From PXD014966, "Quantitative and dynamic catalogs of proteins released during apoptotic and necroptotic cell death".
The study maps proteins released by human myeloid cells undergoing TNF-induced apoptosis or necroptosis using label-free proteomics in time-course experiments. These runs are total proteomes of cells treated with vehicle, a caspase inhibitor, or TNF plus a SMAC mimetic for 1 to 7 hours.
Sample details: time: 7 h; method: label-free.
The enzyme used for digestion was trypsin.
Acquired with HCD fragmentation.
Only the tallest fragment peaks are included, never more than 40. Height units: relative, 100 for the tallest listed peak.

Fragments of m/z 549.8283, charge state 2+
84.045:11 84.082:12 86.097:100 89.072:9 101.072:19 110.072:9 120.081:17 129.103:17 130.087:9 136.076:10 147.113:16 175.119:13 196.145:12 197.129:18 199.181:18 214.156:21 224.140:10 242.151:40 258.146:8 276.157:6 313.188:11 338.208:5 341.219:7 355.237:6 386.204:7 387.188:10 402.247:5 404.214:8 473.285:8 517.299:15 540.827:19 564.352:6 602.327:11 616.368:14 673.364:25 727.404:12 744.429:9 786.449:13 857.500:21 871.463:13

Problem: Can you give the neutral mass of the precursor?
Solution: 1097.642 Da, the result of (m/z minus 1.00728) times 2.

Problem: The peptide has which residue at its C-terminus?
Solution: The residue is lysine (K).

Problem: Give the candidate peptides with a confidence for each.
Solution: {"QLLQVIQEK": "99%"}

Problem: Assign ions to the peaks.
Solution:
  84.05 imm. E-H2O
  84.08 imm. K-NH3
  86.10 imm. L/I
  101.07 a1
  129.10 y1-H2O
  130.09 y1-NH3
  147.11 y1
  214.16 a2
  224.14 b2-H2O
  242.15 b2
  258.15 y2-H2O
  276.16 y2
  338.21 b3-NH3
  341.22 internal-LQV
  355.24 b3
  386.20 y3-H2O
  387.19 y3-NH3
  404.21 y3
  517.30 y4
  540.83 precursor-H2O 2+
  564.35 b5-H2O
  616.37 y5
  727.40 y6-NH3
  744.43 y6

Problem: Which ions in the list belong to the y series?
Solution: y1, y2, y3, y4, y5 and y6.

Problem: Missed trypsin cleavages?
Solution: Zero.

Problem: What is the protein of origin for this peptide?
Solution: ESF1 homolog (ESF1, Q9H501), residues 584 to 592.

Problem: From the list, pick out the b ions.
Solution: b2 and b3.